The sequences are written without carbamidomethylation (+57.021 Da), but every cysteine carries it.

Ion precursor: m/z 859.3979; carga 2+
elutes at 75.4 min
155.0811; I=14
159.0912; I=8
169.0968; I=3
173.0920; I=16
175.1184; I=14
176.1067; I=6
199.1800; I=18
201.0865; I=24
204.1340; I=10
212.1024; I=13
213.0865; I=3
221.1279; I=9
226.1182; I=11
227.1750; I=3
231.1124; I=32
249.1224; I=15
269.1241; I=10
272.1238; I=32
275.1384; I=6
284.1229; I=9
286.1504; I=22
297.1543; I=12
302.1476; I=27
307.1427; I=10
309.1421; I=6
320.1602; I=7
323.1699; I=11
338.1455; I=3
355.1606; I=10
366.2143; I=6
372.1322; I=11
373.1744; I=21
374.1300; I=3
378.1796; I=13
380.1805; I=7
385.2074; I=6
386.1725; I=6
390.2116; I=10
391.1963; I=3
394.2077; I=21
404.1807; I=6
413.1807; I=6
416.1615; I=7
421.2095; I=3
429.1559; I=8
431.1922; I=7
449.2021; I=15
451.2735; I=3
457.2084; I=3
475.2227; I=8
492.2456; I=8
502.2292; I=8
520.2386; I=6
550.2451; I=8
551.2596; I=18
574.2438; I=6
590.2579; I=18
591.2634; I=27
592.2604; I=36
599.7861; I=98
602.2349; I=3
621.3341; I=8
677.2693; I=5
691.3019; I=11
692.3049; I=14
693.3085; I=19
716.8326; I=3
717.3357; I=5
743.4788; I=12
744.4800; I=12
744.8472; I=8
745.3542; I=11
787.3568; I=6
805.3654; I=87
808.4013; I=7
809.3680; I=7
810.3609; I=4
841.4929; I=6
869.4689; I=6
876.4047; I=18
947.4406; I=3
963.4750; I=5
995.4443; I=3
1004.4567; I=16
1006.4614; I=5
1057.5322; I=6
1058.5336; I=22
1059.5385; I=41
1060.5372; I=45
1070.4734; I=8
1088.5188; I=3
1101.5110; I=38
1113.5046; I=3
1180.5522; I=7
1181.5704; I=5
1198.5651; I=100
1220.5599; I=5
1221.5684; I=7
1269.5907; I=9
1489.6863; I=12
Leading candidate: FTAEAPPGAAPGTCWGK (0.90)
Modifications: only the fixed ones; Chemical formula: C77H112N20O23S; Monoisotopic mass: 1716.7930 Da; Error: -6.8 ppm; Matched intensity: 53%; Bond coverage: 12 of 16; Organism: Ruegeria pomeroyi
What each peak is:
155.0811	internal-PG
159.0912	immonium W
169.0968	internal-AP
173.0920	internal-TA
201.0865	internal-AE
204.1340	y2
221.1279	a2
226.1182	internal-PGA
231.1124	b2-H2O
249.1224	b2
272.1238	internal-AEA
297.1543	internal-PGAA
302.1476	b3-H2O
320.1602	b3
323.1699	internal-APPG
390.2116	y3
394.2077	internal-PPGAA
416.1615	internal-PGTC
421.2095	a4
431.1922	b4-H2O
449.2021	b4
492.2456	a5
502.2292	b5-H2O
520.2386	b5
550.2451	y4
551.2596	y11++
599.7861	y12++
602.2349	internal-PGTCW
787.3568	y7-H2O
805.3654	y7
876.4047	y8
947.4406	y9
1004.4567	y10
1101.5110	y11
1180.5522	y12-H2O
1198.5651	y12
1269.5907	y13

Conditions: Species listed for the study: Alteromonas macleodii and Ruegeria pomeroyi DSS-3. Conditions of this sample: strain: DSS-3; material: cells; medium: acetate. The enzyme used for digestion was trypsin. Spectrometer: Orbitrap Fusion.